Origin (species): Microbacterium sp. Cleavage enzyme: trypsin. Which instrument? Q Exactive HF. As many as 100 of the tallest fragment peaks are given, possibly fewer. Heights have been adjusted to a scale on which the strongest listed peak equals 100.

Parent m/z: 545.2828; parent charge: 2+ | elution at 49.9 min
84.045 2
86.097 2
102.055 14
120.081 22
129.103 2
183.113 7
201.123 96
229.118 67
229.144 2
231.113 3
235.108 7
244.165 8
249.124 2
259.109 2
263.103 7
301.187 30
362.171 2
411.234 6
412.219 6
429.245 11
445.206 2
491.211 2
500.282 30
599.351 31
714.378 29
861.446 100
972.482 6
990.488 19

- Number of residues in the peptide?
  The peptide is 10 residues long.

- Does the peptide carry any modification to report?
  No.

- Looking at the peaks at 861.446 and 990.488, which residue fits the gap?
  For a gap of 129.042, the match is glutamate (E), with residue mass 129.043.

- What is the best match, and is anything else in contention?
  VEFDVAQGPK
Chance of being right: 0.99

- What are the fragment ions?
  84.045: E-H2O immonium
102.055: E immonium
120.081: F immonium
129.103: y1-H2O+
201.123: a2+
229.118: b2+
235.108: internal FD-CO
244.165: y2+
263.103: internal FD
301.187: y3+
362.171: internal FDV
411.234: y4-H2O+
412.219: y4-NH3+
429.245: y4+
491.211: b4+
500.282: y5+
599.351: y6+
714.378: y7+
861.446: y8+
972.482: y9-H2O+
990.488: y9+